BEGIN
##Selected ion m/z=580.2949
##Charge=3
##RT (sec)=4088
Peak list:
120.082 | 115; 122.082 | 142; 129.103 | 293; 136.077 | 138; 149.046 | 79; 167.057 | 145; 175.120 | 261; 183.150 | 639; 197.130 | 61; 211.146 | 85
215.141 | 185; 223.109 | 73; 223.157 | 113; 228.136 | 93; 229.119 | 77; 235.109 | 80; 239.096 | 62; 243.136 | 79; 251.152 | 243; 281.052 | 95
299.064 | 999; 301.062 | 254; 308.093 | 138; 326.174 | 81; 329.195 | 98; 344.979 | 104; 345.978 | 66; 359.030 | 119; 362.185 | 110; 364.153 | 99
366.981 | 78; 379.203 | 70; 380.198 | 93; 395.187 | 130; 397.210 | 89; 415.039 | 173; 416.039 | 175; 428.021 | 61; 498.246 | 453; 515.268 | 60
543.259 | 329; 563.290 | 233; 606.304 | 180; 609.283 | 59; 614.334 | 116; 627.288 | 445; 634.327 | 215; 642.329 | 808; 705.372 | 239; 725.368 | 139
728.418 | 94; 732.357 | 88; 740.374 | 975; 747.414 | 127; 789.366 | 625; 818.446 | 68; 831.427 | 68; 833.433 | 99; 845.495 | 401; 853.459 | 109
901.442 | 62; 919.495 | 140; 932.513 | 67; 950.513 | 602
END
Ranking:
  HLEYVM[Oxidation]PIIEGHER, 0.99
Precursor error: +6.9 ppm
Matched intensity: 53%
Labelled peaks:
m/z 175.120: y1
m/z 498.246: y4
m/z 627.288: y5
m/z 740.374: y6
m/z 853.459: y7
m/z 950.513: y8
m/z 251.152: b2
m/z 380.198: b3
m/z 543.259: b4
m/z 642.329: b5
m/z 789.366: b6
m/z 395.187: b6++
m/z 609.283: y5-H2O
m/z 362.185: b3-H2O
m/z 725.368: b6-CH4SO
m/z 223.157: a2
m/z 515.268: a4
m/z 614.334: a5
m/z 183.150: internal PI-CO
m/z 211.146: internal PI
m/z 215.141: internal LE-CO
m/z 243.136: internal LE
m/z 136.077: Imm-Y

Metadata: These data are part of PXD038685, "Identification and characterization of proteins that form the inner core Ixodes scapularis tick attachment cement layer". Organisms in this study: Ixodes scapularis and Oryctolagus cuniculus. Experimental condition: extract: urea protein extract, trypsin digest. Proteins were subjected to digestion with trypsin. Measurements were performed with Q Exactive HF as the instrument.